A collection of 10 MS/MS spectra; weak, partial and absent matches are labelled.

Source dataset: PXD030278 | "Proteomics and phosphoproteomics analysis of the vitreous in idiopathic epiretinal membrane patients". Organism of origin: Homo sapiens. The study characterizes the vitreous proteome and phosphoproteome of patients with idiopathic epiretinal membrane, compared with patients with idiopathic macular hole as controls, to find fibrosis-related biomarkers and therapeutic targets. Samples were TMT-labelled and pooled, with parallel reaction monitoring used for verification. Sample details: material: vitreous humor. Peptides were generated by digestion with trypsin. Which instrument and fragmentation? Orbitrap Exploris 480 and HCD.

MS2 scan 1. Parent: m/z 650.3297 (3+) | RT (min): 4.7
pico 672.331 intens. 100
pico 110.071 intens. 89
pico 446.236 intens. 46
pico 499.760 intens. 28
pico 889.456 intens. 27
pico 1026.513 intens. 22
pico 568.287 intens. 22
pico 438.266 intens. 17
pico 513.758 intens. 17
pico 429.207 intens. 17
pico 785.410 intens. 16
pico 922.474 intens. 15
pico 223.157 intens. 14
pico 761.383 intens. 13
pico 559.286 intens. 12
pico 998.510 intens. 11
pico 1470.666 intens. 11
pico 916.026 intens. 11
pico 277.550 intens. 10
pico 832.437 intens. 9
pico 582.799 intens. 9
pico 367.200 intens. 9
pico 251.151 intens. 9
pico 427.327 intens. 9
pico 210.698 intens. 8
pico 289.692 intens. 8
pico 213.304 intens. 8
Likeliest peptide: [+229.1629]-AHHGEAGHHLPEPSSR picked at isotope +1
Est. probability: 99%
Could also be: none
Order not fixed by the main ion series: A1-H2, H3-E5, P11-E12, P13-R16
Matched peaks:
y4: 446.24
y6: 672.33
y7: 785.41
y8: 922.47
b2: 438.27
b5: 761.38
b6: 832.44
b7: 889.46
b8: 1026.51
b8(2+): 513.76
y4-NH3: 429.21
a8: 998.51
internal HL-CO: 223.16
internal HL: 251.15
Imm-H: 110.07

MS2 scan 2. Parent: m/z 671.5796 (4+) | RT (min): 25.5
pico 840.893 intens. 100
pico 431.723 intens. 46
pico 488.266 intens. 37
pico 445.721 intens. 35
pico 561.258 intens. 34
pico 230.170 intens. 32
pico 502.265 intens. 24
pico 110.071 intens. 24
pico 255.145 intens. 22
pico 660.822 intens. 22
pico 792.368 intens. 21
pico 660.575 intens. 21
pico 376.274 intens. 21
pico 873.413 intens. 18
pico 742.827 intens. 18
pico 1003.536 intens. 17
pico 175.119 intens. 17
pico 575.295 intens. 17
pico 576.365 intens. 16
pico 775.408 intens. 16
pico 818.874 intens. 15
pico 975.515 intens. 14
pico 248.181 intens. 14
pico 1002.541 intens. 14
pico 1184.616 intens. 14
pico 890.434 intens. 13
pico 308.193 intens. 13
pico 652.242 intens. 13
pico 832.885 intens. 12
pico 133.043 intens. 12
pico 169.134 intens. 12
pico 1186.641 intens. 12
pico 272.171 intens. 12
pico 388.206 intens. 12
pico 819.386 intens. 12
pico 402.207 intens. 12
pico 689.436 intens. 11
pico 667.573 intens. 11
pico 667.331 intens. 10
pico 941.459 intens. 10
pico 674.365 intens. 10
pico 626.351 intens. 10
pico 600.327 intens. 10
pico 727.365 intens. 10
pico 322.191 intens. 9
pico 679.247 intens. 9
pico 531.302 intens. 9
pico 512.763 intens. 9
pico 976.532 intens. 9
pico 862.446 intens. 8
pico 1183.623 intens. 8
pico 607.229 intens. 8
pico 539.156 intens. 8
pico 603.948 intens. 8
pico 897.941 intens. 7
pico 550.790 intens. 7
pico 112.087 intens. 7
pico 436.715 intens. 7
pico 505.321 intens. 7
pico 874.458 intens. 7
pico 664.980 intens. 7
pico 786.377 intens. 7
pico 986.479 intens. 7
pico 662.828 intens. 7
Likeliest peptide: [+229.1629]-RQEC[+57.0215]SIPVC[+57.0215]GQDQVTVAMTPR plus a sodium ion in place of a proton (+21.982 Da), site not determined
Est. probability: 90%
Could also be: none
Matched peaks:
y1: 175.12
y2: 272.17
y5: 575.30
y6: 674.37
y7: 775.41
y7(2+): 388.21
y9: 1002.54
y12(2+): 662.83
y13(2+): 742.83
y14(2+): 792.37
y15(2+): 840.89
b3(2+): 322.19
b4(2+): 402.21
b5: 890.43
b5(2+): 445.72
b6(2+): 502.27
b7(2+): 550.79
b8(2+): 600.33
y2-NH3: 255.15
b3-NH3: 626.35
b4-NH3: 786.38
b5-NH3: 873.41
b5-H2O(2+): 436.72
b6-NH3: 986.48
a5: 862.45
precursor-NH3(4+): 667.33
internal PVC[+57.0215]GQD[+21.9819]: 679.25
Imm-R-NH3: 112.09
Imm-C(cam): 133.04
cleaved tag: 230.17

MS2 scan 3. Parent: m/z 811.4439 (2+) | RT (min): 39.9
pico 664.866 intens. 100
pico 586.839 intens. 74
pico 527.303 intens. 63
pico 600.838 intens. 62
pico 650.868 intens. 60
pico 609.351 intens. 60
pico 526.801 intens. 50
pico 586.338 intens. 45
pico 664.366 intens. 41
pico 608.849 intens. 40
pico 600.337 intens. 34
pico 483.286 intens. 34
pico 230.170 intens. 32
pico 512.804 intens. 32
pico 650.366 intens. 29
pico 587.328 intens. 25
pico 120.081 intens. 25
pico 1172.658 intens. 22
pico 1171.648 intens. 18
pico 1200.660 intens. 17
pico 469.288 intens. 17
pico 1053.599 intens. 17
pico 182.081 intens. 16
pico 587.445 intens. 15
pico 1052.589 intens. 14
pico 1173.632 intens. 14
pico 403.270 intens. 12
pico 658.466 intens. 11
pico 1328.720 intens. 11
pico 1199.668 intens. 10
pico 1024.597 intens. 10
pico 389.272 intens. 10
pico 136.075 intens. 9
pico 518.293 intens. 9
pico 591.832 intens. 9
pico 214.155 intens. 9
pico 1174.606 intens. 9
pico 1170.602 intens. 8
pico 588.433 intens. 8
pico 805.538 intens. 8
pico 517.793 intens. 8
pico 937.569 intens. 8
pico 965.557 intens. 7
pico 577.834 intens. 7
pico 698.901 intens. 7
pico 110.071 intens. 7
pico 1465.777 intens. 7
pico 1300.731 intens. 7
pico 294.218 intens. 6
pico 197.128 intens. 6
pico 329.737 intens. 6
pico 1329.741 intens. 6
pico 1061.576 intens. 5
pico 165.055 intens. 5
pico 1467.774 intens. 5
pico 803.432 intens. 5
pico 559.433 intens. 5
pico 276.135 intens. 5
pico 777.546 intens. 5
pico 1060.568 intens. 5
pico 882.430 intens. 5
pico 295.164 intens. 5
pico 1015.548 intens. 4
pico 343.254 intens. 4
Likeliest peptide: [+229.1629]-K[+229.1629]AFC[+57.0215]SFQIY
Est. probability: 99%
Could also be: none
Order not fixed by the main ion series: K1-A2
Matched peaks:
y1: 182.08
y2: 295.16
b2: 658.47
b3: 805.54
b4: 965.56
b4(2+): 483.29
b5: 1052.59
b5(2+): 526.80
b6: 1199.67
b6(2+): 600.34
b7(2+): 664.37
b5-H2O(2+): 517.79
b5-NH3(2+): 518.29
a1: 559.43
a3: 777.55
a4: 937.57
a5: 1024.60
Imm-F: 120.08
Imm-Y: 136.08
cleaved tag: 230.17
b5(2+)+i: 527.30
b5+i: 1053.60

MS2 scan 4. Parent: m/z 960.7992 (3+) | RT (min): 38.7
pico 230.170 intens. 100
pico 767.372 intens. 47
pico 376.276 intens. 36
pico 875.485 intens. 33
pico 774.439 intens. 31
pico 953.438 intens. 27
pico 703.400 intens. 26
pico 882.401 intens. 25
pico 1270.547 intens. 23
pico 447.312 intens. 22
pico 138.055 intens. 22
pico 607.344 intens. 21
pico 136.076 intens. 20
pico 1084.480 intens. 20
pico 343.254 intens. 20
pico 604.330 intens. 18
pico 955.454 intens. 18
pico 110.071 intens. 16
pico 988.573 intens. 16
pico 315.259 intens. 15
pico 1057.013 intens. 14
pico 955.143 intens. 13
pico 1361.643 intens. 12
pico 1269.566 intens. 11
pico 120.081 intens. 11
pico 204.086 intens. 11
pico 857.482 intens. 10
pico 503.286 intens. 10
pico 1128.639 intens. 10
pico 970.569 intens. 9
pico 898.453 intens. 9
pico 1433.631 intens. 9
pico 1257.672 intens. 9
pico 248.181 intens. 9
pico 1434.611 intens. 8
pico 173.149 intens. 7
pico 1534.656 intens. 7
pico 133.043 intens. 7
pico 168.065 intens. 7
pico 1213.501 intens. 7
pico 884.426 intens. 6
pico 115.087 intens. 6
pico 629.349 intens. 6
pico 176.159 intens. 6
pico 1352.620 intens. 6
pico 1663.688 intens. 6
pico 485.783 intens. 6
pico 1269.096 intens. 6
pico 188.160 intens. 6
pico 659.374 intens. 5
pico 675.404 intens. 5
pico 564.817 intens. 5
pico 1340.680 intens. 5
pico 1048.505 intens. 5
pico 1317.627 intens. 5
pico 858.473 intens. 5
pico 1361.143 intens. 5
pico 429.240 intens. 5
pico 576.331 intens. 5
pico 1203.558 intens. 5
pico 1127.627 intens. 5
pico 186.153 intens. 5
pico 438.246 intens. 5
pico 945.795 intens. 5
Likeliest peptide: [+229.1629]-LC[+57.0215]TVATLRE[+57.0215]TYGEM[+15.9949]ADC[+57.0215]C[+57.0215]AK[+229.1629]
Est. probability: 35%
Could also be: [+229.1629]-LC[+57.0215]TVATLRETYGE[+57.0215]M[+15.9949]ADC[+57.0215]C[+57.0215]AK[+229.1629] (prob. 35%); another sequence or form (prob. 30%)
Matched peaks for the first candidate:
y1: 376.28
y2: 447.31
y3: 607.34
y4: 767.37
y5: 882.40
y6: 953.44
y19(2+): 1269.57
b1: 343.25
b2: 503.29
b3: 604.33
b4: 703.40
b5: 774.44
b6: 875.49
b7: 988.57
b6-H2O: 857.48
b16-H2O(2+): 1048.51
a1: 315.26
a4: 675.40
Imm-C(cam): 133.04
Imm-Y: 136.08
cleaved tag: 230.17

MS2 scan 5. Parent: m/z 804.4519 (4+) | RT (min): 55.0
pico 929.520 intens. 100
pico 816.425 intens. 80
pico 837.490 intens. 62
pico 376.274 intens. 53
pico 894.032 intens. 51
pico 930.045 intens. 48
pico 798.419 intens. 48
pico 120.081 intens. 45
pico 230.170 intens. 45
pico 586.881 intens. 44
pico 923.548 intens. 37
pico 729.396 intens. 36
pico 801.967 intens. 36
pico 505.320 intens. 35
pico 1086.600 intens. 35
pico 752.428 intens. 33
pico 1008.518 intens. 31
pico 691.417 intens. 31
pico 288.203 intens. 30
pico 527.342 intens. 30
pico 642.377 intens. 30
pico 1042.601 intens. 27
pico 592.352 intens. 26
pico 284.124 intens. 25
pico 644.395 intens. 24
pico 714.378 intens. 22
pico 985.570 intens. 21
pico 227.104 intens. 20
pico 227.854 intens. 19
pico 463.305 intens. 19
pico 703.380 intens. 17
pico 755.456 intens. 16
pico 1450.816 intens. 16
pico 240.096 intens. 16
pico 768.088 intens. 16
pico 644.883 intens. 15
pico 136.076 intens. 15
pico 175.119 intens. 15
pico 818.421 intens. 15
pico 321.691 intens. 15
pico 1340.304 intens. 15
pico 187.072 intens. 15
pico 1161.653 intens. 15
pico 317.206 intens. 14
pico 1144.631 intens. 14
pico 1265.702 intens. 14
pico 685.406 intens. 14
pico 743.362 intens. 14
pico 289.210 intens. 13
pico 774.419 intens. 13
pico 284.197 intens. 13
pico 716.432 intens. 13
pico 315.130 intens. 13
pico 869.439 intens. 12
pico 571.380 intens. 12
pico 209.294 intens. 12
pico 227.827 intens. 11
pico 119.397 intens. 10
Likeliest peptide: [+229.1629]-SPLSDSILGEQALAVTDDK[+229.1629]VSVLELR picked at isotope +1
Est. probability: 85%
Could also be: [+229.1629]-SPLSDSILGEQ[+0.9840]ALAVTDDK[+229.1629]VSVLELR (prob. 10%)
Order not fixed by the main ion series: P2-L3, S4-D5, G9-A12, T16-D17, K19-V20, S21-E24
Matched peaks for the first candidate:
y1: 175.12
y2: 288.20
y6: 716.43
y8(2+): 586.88
y9(2+): 644.40
y11(2+): 752.43
y12(2+): 801.97
y13(2+): 837.49
y14(2+): 894.03
y18(2+): 1086.60
b1: 317.21
b3: 527.34
b5: 729.40
b6: 816.43
b7: 929.52
b8: 1042.60
b6-H2O: 798.42
a1: 289.21
internal GE: 187.07
internal ILG: 284.20
internal GEQ: 315.13
cleaved tag: 230.17

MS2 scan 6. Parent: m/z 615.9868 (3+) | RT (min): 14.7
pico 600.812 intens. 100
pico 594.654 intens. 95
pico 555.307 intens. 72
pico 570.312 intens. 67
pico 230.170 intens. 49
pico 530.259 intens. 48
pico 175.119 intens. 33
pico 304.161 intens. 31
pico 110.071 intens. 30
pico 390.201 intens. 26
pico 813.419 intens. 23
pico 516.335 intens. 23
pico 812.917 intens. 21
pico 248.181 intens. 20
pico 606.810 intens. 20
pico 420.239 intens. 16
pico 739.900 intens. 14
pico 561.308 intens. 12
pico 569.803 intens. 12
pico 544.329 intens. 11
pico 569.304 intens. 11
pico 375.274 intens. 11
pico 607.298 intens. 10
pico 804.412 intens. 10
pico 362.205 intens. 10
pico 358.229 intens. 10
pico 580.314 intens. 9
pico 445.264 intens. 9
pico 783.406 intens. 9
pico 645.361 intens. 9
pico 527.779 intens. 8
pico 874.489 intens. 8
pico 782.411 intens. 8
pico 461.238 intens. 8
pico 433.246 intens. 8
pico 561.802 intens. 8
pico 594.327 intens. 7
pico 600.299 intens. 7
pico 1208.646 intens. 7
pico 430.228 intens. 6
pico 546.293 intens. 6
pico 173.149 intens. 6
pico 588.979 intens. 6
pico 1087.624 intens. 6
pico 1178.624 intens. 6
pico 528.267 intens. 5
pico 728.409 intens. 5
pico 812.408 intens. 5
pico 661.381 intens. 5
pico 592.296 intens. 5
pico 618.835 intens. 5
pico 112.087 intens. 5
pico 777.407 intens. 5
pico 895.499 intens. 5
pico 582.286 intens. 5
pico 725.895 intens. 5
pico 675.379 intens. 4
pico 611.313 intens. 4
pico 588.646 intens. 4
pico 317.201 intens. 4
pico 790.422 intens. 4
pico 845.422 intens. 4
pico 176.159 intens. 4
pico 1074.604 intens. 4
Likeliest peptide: unidentified

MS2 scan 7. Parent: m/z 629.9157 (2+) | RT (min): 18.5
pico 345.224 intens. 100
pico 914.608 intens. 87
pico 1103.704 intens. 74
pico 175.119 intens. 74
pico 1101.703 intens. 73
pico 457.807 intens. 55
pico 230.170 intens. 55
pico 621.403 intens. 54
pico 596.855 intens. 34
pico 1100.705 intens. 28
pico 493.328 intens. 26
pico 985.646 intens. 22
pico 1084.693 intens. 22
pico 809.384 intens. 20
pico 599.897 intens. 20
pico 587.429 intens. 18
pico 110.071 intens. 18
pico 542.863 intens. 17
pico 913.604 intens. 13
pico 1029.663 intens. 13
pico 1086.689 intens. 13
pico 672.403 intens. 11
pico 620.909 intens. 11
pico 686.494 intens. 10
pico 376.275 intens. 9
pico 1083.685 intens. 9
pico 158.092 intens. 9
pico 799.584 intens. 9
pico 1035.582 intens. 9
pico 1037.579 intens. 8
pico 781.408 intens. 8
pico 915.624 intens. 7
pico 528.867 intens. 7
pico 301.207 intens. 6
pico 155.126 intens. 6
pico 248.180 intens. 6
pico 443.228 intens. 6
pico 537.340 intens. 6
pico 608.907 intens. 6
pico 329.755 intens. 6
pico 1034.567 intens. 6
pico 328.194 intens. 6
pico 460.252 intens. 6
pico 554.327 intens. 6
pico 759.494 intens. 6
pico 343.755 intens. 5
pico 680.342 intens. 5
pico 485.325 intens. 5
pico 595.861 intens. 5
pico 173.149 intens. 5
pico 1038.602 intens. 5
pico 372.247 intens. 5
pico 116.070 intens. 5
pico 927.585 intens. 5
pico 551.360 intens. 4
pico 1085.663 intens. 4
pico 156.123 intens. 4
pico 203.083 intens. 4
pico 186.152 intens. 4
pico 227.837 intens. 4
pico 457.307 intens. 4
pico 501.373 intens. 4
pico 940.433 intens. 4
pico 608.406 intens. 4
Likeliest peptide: [+229.1629]-K[+229.1629]VLDAVR
Est. probability: 98%
Could also be: none
Order not fixed by the main ion series: none
Matched peaks:
y1: 175.12
y3: 345.22
y4: 460.25
y6: 672.40
b1: 587.43
b2: 686.49
b3: 799.58
b4: 914.61
b4(2+): 457.81
b5: 985.65
b5(2+): 493.33
b6(2+): 542.86
y1-NH3: 158.09
y3-NH3: 328.19
y4-NH3: 443.23
precursor-H2O(2+): 620.91
precursor-NH3(2+): 621.40
cleaved tag: 230.17

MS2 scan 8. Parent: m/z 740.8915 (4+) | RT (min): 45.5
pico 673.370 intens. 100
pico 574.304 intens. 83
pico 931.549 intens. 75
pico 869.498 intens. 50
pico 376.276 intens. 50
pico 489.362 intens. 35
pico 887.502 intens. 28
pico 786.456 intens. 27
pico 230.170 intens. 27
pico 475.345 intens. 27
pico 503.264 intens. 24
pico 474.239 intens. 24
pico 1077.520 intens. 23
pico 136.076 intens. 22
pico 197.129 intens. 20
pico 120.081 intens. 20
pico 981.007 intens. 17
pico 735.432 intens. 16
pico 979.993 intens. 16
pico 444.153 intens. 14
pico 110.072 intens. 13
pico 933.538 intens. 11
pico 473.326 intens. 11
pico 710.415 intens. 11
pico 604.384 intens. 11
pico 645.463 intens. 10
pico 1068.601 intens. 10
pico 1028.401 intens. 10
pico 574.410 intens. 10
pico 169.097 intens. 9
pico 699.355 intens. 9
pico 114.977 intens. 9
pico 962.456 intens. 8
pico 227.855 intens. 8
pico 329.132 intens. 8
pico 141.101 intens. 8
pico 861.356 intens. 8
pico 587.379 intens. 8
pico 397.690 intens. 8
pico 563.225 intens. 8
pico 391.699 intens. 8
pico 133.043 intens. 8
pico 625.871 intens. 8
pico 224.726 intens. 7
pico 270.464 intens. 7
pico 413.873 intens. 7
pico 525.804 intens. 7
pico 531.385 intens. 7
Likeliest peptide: [+229.1629]-SDAAVLTIPAC[+57.0215]DFQATHPVMDLK[+229.1629] picked at isotope +2
Est. probability: 98%
Could also be: none
Order not fixed by the main ion series: S1-A3, P9-T16, P18-V19
Matched peaks:
y1: 376.28
y2: 489.36
y3: 604.38
y4: 735.43
y6: 931.55
y7: 1068.60
y15(2+): 979.99
b3: 503.26
b4: 574.30
b5: 673.37
b6: 786.46
b7: 887.50
y7-H2O(2+): 525.80
b7-H2O: 869.50
internal PA-CO: 141.10
internal PA: 169.10
internal PV: 197.13
internal PAC[+57.0215]D: 444.15
Imm-H: 110.07
Imm-F: 120.08
Imm-C(cam): 133.04
cleaved tag: 230.17

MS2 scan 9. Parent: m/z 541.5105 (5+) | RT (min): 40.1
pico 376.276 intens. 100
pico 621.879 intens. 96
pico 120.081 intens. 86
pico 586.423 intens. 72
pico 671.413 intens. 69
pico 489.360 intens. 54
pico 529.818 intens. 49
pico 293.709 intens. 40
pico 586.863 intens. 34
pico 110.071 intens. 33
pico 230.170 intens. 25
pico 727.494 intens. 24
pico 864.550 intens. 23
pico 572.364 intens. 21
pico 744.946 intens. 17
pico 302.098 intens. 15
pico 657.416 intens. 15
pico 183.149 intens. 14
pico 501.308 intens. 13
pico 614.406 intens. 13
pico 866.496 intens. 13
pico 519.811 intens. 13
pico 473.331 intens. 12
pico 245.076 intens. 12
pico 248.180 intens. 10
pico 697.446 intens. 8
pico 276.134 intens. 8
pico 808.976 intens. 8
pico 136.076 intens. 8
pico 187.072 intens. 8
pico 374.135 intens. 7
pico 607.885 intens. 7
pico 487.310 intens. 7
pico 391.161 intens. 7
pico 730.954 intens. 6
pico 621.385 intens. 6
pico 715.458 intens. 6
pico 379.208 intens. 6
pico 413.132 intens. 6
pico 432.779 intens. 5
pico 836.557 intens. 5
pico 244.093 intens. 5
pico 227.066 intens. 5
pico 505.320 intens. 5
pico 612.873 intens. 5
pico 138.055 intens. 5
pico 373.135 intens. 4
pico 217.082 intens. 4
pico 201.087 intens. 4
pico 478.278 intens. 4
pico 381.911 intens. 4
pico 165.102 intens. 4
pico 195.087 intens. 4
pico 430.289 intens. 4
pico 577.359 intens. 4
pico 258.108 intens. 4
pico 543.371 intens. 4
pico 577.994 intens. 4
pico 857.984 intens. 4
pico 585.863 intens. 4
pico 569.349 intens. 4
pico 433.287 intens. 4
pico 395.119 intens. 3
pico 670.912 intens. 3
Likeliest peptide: [+229.1629]-VTIALHHGLAVFQDEGAEPLK[+229.1629]
Est. probability: 99%
Could also be: none
Order not fixed by the main ion series: V1-T2, L9-A10, E15-A17
Matched peaks:
y1: 376.28
y2: 489.36
y3(2+): 293.71
y4: 715.46
b2: 430.29
b3: 543.37
b4: 614.41
b5: 727.49
b6: 864.55
b6(2+): 432.78
b7(2+): 501.31
b8(2+): 529.82
b10(2+): 621.88
b11(2+): 671.41
b12(2+): 744.95
b13(2+): 808.98
b14(2+): 866.50
b14(3+): 577.99
y4-H2O: 697.45
b9-H2O(2+): 577.36
b10-H2O(2+): 612.87
b14-NH3(2+): 857.98
a6: 836.56
internal EG: 187.07
internal HG: 195.09
internal AE: 201.09
internal DE-CO: 217.08
internal DE-H2O: 227.07
internal QD: 244.09
internal DE: 245.08
internal EGA: 258.11
internal FQ: 276.13
internal DEG: 302.10
internal QDE: 373.14
internal HGLA: 379.21
internal FQD: 391.16
Imm-H: 110.07
Imm-F: 120.08
cleaved tag: 230.17

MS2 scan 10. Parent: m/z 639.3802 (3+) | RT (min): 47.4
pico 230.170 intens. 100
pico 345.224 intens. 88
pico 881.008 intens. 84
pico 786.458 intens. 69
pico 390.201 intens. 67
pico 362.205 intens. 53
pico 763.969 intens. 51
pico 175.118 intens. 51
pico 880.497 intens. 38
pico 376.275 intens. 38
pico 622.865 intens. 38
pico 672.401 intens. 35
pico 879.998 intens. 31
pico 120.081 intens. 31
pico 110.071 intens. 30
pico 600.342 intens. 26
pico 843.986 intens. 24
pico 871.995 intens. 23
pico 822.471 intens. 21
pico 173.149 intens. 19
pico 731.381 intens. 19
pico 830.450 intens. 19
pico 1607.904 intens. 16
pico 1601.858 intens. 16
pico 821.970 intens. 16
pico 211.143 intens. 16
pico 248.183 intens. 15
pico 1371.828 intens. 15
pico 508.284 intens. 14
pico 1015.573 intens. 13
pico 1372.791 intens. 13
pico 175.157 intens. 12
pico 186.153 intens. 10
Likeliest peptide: [+229.1629]-C[+57.0215]PLM[+57.0215]VK[+229.1629]VLDAVR
Est. probability: 50%
Could also be: [+229.1629]-C[+57.0215]PLMVK[+229.1629]VLD[+57.0215]AVR (prob. 15%); another sequence or form (prob. 35%)
Matched peaks for the first candidate:
y1: 175.12
y3: 345.22
y6: 672.40
y11(2+): 763.97
b1: 390.20
b3: 600.34
b6(2+): 622.87
b9(2+): 786.46
b10(2+): 821.97
a1: 362.21
internal PL: 211.14
cleaved tag: 230.17
b10(2+)+i: 822.47